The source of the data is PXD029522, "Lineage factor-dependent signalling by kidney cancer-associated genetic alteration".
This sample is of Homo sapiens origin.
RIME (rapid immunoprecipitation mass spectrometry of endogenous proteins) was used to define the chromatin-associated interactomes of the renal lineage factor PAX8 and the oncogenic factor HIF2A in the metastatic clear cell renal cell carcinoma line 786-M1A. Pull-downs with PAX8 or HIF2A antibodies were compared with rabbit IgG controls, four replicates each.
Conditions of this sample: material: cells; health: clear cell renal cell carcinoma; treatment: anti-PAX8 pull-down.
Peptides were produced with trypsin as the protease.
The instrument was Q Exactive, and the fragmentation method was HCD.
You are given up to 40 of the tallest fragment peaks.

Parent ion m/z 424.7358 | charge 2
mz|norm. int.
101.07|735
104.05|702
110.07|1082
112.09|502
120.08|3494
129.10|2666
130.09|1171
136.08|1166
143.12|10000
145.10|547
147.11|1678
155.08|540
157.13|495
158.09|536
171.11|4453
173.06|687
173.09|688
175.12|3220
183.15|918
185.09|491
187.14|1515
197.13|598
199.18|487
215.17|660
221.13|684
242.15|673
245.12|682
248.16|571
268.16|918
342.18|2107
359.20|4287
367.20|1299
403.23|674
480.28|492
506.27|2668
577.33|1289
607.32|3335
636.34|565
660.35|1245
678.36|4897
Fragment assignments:
175.12  y1
359.20  y3
506.27  y4
607.32  y5
678.36  y6
171.11  b2
242.15  b3
158.09  y1-NH3
245.12  y2-NH3
342.18  y3-NH3
660.35  y6-H2O
143.12  a2
145.10  internal AT-CO
155.08  internal AT-H2O
173.09  internal AT
185.09  internal PS
112.09  imm. R-NH3
120.08  imm. F
Candidate sequences:
#1 GLATFPSR: 99%
Matched intensity: 68%; Backbone bonds with an ion: 5 of 7; Source protein: Transcription factor Gibbin (AHDC1, Q5TGY3); Protein positions: 884-891; Species: Homo sapiens